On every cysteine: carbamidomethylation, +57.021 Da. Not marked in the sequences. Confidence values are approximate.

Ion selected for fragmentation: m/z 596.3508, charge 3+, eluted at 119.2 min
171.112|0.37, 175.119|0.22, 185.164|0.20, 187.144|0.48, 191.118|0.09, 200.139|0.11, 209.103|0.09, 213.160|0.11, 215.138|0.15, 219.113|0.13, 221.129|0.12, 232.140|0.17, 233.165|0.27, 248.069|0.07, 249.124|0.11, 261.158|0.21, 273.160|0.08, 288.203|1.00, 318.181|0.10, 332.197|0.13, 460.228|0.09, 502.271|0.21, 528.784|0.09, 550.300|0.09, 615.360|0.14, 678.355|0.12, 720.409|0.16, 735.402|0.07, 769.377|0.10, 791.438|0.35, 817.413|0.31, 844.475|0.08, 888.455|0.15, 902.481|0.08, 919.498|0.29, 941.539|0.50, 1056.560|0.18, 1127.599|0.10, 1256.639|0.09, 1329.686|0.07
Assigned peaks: 941.539 -> y9; 187.144 -> a2; 175.119 -> y1; 232.140 -> y2; 215.138 -> b2; 332.197 -> FLA internal
Rank 1: TLTFLAAKPGLLTLDGR
Match confidence: 0.90
Lower-ranked matches: none
Molecular formula: C82H139N21O23 | Calculated monoisotopic mass: 1786.0353 Da | Mass error: -2.6 ppm | Explained intensity: 22% | Backbone bonds with an ion: 4 of 16 | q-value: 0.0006 | Protein: Bifunctional NAD(P)H-hydrate repair enzyme (nnrD, Q1LM69) | Precursor neutral mass: 1786.031 Da
Likely also present: VAFLVEAHQAGIFDIR, 3+, precursor 595.99. Ions: 171.112 -> b2; 288.203 -> y2; 318.181 -> b3; 550.300 -> y4; 791.438 -> y7; 919.498 -> y8; 1056.560 -> y9; 1127.599 -> y10; 1256.639 -> y11

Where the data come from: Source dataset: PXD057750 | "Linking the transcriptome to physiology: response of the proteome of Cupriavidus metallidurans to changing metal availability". This one is from Cupriavidus metallidurans CH34. Conditions of this sample: medium: Tris-buffered mineral salt medium with sodium gluconate. Proteins were cut into peptides with trypsin. Data were collected with HCD fragmentation on Orbitrap Exploris 480.